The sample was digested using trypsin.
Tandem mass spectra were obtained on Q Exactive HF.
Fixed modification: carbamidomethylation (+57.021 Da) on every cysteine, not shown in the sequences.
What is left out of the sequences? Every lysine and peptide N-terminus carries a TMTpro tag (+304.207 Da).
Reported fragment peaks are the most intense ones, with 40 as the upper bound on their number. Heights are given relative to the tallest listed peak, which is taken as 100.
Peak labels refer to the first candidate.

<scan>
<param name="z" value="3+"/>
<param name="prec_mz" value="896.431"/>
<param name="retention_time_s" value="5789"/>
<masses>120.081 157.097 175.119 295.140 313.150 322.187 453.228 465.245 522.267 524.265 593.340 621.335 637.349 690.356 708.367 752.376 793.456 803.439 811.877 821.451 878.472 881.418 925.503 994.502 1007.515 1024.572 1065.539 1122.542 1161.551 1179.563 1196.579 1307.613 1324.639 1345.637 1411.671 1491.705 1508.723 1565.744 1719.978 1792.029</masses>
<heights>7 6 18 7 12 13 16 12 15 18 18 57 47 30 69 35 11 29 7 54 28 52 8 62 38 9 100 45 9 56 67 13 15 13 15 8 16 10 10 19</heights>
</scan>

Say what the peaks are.
175.12 (y1 +R), 322.19 (y2 +F), 453.23 (y3 +M), 524.27 (y4 +A), 637.35 (y5 +L), 752.38 (y6 +D), 881.42 (y7 +E), 994.50 (y8 +L), 1065.54 (y9 +A), 1196.58 (y10 +M), 1324.64 (y11 +Q), 1411.67 (y12 +S), 1508.72 (y13 +P), 1565.74 (y14 +G), 465.25 (b1 +C), 522.27 (b2 +G), 621.34 (b3 +V), 708.37 (b4 +S), 821.45 (b5 +I), 878.47 (b6 +G), 1007.52 (b7 +E), 1122.54 (b8 +D), 1179.56 (b9 +G), 1491.71 (b12 +PSQ), 1307.61 (y11-NH3), 690.36 (b4-H2O), 803.44 (b5-H2O), 1161.55 (b9-H2O), 1345.64 (b11-H2O), 593.34 (a3), 793.46 (a5), 157.10 (internal-GV), 295.14 (internal-PSQ-H2O), 313.15 (internal-PSQ), 120.08 (imm(F))

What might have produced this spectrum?
CGVSIGEDGPSQMALEDLAMFR (prob. 0.99)

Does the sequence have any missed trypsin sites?
None were missed.